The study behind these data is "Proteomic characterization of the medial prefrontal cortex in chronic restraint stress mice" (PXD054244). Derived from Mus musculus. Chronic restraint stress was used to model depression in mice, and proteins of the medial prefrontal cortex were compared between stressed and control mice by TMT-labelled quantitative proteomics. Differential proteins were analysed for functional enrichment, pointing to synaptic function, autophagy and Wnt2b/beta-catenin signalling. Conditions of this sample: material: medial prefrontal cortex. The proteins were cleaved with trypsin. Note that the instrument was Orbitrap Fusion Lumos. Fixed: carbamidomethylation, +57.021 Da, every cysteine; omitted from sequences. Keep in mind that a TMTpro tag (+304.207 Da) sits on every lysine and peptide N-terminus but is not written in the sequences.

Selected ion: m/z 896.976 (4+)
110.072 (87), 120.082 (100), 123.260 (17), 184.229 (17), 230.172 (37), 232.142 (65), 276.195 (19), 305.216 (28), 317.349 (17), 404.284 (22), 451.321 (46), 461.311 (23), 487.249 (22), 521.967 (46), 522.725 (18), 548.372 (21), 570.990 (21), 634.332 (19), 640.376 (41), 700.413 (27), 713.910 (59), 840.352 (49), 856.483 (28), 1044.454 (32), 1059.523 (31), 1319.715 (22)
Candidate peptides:
- VDDKVNFHFILFNNVDGHLYELDGR [fairly high]
Molecular formula: C152[13C]14H248N38[15N]4O46
Explained intensity: 57%
Bond coverage: 8 of 24
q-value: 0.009
Precursor neutral mass: 3583.875 Da
Residues the ladder does not order: K4-N6, I10-D16, G17-D23, G24-R25
Explained peaks:
110.072 87 Imm-H
120.082 100 Imm-F
123.260 17 unknown
184.229 17 unknown
230.172 37 unknown
232.142 65 y2
276.195 19 unknown
305.216 28 whole tag
317.349 17 unknown
404.284 22 b1
451.321 46 unknown
461.311 23 unknown
487.249 22 unknown
521.967 46 b8³⁺
522.725 18 unknown
548.372 21 unknown
570.990 21 b9³⁺
634.332 19 b3
640.376 41 b6²⁺
700.413 27 unknown
713.910 59 b7²⁺
840.352 49 unknown
856.483 28 unknown
1044.454 32 unknown
1059.523 31 y9
1319.715 22 unknown